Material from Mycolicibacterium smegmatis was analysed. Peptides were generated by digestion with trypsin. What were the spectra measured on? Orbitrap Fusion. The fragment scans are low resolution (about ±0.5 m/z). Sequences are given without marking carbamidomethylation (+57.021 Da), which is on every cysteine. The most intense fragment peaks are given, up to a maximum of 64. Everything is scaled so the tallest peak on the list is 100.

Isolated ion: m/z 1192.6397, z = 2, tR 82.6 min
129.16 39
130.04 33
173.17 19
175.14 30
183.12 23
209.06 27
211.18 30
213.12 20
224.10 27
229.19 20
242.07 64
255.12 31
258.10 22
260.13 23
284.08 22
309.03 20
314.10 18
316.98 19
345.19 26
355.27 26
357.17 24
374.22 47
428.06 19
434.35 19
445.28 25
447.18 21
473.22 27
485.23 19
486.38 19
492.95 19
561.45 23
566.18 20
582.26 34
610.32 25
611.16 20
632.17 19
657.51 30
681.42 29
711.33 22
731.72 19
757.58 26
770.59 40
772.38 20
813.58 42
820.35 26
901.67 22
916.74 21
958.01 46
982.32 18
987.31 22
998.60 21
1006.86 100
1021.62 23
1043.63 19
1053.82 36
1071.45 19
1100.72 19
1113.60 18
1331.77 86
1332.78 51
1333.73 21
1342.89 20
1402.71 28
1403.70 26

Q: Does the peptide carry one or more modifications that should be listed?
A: Negative.

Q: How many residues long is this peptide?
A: 22 amino acid residues.

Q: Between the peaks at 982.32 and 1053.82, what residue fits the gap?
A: A gap of 71.50 fits alanine (A), residue mass 71.04.

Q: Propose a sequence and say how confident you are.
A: ASTIPLYVHAPYLINVASANNR
Certainty: 0.99
Could also be: none found

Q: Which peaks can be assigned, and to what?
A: y1+ (175.14), b3-H2O+ (242.07), b3+ (260.13), a4+ (345.19), b4-H2O+ (355.27), y5+ (561.45), y6+ (632.17), b12++ or y12-H2O++ (657.51), y14++ or b14++ (770.59), y16++ (901.67), y17++ (958.01), b9+ (982.32), y18++ (1006.86), b10+ (1053.82), y10+ (1071.45), y20++ (1113.60), y12+ (1331.77), y12+ isotope (1332.78), y13+ (1402.71), y13+ isotope (1403.70)

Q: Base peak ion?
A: Peak m/z 1006.86 -> y18++: the last 18 residues (PLYVHAPYLINVASANNR), charge 2+.